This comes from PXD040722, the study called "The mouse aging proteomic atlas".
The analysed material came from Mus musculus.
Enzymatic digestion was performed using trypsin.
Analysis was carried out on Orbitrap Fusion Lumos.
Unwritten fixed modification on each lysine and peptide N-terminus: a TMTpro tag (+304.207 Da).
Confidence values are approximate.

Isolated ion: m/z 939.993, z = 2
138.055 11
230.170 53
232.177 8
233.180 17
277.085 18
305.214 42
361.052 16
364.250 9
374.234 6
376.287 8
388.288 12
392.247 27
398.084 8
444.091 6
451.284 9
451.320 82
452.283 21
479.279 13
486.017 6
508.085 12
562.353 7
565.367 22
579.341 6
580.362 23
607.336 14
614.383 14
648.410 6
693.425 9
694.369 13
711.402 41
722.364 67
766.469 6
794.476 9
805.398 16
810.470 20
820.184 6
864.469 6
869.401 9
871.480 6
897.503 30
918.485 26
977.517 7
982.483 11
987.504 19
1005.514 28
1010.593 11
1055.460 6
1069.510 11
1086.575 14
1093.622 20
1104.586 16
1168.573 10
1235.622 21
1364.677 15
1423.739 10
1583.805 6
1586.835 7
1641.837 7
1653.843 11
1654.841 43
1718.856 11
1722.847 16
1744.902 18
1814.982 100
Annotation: intact tag 305.214; a1+ 364.250; b1+ 392.247; a2+ 451.284; y1+ 451.320; b2+ 479.279; y2-H2O+ 562.353; a3+ 579.341; y2+ 580.362; b3+ 607.336; a4+ 694.369; y3+ 711.402; b4+ 722.364; b5-CH4SO+ 805.398; y4+ 810.470; b5+ 869.401; y5+ 897.503; b6-CH4SO+ 918.485; b6+ 982.483; b7-CH4SO+ 1005.514; y6+ 1010.593; b7+ 1069.510; y7-CH4SO+ 1093.622; b8-CH4SO+ 1104.586; b8+ 1168.573; b9-CH4SO+ 1235.622; y10-CH4SO+ 1423.739
First choice: SSQDM[Oxidation]LSVMEK - near certain
Modifications: oxidation on M5
Molecular formula: C66[13C]14H137N15[15N]4O27S2
Explained intensity: 51%
Cleavages seen: 10 of 10
Protein's organism: Mus musculus
Observed mass: 1877.971 Da
Order not shown by the fragments: none